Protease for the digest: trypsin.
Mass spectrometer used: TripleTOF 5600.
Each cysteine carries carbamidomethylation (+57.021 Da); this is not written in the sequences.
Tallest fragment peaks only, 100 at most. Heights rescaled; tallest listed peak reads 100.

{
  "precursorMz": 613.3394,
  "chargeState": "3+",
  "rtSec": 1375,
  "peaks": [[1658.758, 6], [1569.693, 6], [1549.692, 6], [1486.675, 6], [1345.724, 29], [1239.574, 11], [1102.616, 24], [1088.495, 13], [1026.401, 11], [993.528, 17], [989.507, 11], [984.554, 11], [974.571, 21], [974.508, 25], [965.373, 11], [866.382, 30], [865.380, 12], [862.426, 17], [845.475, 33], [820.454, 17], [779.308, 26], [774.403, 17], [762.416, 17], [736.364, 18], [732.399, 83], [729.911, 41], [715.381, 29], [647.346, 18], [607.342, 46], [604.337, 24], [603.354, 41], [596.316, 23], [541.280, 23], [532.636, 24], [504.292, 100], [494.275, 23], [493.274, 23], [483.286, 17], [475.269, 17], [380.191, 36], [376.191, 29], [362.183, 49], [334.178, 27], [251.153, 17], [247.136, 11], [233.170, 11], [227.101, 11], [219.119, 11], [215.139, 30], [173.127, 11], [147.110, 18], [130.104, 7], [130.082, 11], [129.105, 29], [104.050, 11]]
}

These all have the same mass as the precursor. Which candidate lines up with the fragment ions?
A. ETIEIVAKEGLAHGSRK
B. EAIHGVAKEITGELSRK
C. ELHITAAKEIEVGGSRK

C
Matched b and y ions: 1 for A, 1 for B and 12 for C.

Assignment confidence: 99%
Peak identities: {"147.110": "y1", "215.139": "a2", "247.136": "b4(2+)", "362.183": "b3-H2O", "380.191": "b3", "475.269": "b4-H2O", "493.274": "b4", "504.292": "y5", "603.354": "y6", "607.342": "precursor-H2O(3+)", "647.346": "b6-H2O", "715.381": "y7-NH3", "729.911": "y14(2+)", "732.399": "y7", "845.475": "y8", "974.508": "y9", "993.528": "b9", "1102.616": "y10", "1345.724": "y13"}